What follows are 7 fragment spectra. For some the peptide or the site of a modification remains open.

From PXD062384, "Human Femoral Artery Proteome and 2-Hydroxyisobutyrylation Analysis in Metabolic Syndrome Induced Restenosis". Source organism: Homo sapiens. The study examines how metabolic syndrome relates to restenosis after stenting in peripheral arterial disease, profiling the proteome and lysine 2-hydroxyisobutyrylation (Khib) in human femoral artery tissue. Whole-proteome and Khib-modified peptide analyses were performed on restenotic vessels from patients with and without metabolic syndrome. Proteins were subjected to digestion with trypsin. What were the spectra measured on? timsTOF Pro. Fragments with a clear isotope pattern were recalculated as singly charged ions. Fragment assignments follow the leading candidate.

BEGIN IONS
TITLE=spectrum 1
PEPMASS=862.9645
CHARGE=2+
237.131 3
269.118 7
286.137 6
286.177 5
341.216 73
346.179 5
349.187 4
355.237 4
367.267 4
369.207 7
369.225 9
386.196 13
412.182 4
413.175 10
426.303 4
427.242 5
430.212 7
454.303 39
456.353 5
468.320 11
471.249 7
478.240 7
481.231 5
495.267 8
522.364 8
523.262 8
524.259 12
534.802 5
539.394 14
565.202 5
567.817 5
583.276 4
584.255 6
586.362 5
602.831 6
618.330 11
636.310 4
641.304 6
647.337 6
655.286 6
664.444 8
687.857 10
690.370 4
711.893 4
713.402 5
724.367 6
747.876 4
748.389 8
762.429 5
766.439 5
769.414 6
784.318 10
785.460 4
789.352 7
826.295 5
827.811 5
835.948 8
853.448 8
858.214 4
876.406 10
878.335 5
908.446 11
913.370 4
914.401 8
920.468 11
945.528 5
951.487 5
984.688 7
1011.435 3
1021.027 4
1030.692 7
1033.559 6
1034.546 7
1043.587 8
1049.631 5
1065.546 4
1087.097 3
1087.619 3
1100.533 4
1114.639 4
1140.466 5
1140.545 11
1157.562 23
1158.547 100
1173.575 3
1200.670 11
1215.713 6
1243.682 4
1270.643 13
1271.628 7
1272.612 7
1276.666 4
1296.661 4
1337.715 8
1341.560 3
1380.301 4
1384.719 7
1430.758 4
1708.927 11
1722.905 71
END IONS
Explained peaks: nothing assigned
Proposed sequence: no peptide assigned

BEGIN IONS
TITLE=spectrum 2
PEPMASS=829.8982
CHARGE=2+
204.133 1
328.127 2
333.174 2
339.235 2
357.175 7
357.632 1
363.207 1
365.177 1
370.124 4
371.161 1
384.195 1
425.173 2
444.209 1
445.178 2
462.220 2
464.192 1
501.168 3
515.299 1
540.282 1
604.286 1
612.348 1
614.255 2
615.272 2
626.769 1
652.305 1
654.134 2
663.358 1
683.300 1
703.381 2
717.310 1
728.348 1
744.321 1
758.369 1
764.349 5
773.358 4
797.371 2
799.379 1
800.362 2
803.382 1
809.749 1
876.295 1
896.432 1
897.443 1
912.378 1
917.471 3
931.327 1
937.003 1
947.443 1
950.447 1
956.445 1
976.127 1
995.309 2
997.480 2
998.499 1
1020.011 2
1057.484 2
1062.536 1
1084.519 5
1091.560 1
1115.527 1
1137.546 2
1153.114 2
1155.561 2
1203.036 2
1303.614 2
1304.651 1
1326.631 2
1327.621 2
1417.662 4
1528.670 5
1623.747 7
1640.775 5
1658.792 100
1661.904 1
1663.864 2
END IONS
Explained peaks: {"y2": 204.133, "y3": 333.174, "y4": 462.220, "y7": 797.371, "y8": 896.432, "y9": 997.480, "y10": 1084.519, "y11": 1155.561, "y13": 1417.662, "y14++": 773.358, "b3": 357.175, "b12": 1326.631, "y4-H2O": 444.209, "y11-H2O": 1137.546, "y14-NH3": 1528.670, "y14-H2O++": 764.349, "p": 1658.792}
Proposed sequence: LQDFASTVEALEEGK + a sodium ion in place of a proton (+21.982 Da) (site open), probability 0.90

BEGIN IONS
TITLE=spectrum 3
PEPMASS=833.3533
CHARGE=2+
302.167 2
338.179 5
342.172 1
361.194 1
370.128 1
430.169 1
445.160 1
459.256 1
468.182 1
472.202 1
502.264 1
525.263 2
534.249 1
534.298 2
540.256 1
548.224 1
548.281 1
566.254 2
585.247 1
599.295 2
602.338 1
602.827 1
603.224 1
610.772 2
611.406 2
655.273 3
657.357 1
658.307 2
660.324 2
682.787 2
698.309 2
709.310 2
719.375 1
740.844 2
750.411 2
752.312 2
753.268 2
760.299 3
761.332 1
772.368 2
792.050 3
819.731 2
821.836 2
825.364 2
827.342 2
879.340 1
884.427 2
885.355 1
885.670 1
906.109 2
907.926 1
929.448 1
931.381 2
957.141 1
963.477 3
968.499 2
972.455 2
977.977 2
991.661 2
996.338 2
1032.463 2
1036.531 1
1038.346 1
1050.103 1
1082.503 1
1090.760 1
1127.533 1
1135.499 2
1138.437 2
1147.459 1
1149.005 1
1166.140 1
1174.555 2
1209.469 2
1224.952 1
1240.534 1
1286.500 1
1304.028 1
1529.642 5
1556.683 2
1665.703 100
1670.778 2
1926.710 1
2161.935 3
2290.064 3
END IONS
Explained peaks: nothing assigned
Proposed sequence: unidentified

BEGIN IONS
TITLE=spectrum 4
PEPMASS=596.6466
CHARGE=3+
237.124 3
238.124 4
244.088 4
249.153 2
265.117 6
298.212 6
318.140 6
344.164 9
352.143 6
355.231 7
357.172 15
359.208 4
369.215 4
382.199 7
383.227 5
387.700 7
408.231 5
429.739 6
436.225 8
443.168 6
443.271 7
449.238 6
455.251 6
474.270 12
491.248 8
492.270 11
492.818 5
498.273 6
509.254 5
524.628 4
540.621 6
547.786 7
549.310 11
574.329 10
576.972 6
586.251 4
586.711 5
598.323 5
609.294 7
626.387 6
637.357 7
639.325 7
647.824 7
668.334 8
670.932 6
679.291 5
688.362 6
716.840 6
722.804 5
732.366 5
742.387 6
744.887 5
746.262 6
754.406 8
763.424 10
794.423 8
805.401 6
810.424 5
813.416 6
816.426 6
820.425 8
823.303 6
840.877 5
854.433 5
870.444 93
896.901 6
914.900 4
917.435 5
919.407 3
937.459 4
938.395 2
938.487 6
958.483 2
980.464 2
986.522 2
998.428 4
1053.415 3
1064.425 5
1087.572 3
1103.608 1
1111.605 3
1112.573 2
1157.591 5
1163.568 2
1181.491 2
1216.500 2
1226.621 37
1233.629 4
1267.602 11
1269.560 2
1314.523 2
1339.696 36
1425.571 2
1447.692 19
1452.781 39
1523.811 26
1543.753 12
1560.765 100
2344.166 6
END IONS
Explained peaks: {"y5": 549.310, "y8": 870.444, "y9++": 492.270, "y10": 1112.573, "y11": 1226.621, "y12": 1339.696, "y13": 1452.781, "y14": 1523.811, "b2": 265.117, "b4": 449.238, "b7": 805.401, "y6-H2O": 668.334, "y10-H2O++": 547.786, "b3-H2O": 318.140, "a2": 237.124, "int(AIL)": 298.212}
Proposed sequence: YTAILNQ(deam)IPSHSSSIR, probability 0.65; YTAILN(deam)QIPSHSSSIR, probability 0.30
The fragments leave the site open.

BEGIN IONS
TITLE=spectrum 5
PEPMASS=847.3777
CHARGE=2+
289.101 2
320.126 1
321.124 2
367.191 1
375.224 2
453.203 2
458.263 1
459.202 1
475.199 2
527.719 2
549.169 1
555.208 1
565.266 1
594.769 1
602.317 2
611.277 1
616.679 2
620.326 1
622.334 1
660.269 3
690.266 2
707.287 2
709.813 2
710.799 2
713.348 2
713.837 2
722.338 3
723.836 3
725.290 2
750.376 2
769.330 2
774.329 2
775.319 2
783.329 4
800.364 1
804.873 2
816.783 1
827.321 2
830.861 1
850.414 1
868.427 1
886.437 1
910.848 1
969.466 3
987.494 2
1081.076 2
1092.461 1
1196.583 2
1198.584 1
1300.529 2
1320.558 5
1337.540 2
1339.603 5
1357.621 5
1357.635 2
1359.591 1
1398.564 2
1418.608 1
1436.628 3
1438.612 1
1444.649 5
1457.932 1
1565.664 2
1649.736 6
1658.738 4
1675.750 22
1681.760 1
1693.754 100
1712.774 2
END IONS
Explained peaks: nothing assigned
Proposed sequence: no peptide assigned

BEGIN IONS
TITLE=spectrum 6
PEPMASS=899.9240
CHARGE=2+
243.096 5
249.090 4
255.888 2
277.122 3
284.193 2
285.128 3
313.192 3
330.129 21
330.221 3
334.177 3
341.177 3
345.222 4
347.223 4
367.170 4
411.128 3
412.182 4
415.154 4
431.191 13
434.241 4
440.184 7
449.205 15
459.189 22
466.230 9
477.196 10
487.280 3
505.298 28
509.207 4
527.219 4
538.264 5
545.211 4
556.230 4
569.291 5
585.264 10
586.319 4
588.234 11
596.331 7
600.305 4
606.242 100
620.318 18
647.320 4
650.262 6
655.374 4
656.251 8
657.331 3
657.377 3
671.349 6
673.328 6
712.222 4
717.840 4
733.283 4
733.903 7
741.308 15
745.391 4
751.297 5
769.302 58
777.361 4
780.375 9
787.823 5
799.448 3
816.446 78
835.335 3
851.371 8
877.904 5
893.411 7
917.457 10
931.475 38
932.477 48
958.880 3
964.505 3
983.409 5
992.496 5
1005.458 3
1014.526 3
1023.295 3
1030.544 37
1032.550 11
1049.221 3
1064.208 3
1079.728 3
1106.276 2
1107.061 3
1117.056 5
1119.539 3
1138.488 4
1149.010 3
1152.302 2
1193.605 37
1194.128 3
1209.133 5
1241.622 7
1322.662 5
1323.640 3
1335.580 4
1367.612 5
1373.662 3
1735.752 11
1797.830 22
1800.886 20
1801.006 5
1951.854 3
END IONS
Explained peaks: {"y3": 347.223, "y5": 505.298, "y6": 620.318, "y8": 816.446, "y9": 931.475, "y10": 1030.544, "y11": 1193.605, "y12": 1322.662, "b2": 243.096, "b3": 330.129, "b4": 477.196, "b5": 606.242, "b6": 769.302, "b8": 983.409, "y5-H2O": 487.280, "b4-H2O": 459.189, "b5-H2O": 588.234, "b6-H2O": 751.297, "a4": 449.205, "a6": 741.308, "int(FEY)": 440.184, "int(PVDGTV)": 569.291}
Proposed sequence: (+26)-TDSFEYVDPVDGTVTK, probability 0.90

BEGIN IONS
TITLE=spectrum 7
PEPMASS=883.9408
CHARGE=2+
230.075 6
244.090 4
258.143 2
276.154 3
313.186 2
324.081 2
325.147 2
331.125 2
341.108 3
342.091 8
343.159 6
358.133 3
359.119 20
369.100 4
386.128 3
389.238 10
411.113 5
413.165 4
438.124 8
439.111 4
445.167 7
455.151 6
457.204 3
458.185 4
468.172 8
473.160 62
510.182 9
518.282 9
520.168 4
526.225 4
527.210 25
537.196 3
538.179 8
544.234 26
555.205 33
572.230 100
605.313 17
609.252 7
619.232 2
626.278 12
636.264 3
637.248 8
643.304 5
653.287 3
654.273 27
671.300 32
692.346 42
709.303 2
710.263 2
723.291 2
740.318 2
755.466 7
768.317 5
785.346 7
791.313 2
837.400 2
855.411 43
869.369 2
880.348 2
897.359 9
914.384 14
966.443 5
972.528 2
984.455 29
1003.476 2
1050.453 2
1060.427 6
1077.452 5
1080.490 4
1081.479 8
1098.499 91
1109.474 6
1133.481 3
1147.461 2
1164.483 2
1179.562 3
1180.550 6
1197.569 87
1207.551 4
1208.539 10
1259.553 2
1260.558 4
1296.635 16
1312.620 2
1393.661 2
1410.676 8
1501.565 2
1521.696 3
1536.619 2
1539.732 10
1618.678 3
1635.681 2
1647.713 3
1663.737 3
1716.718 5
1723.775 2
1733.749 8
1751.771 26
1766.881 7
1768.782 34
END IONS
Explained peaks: nothing assigned
Proposed sequence: no confident match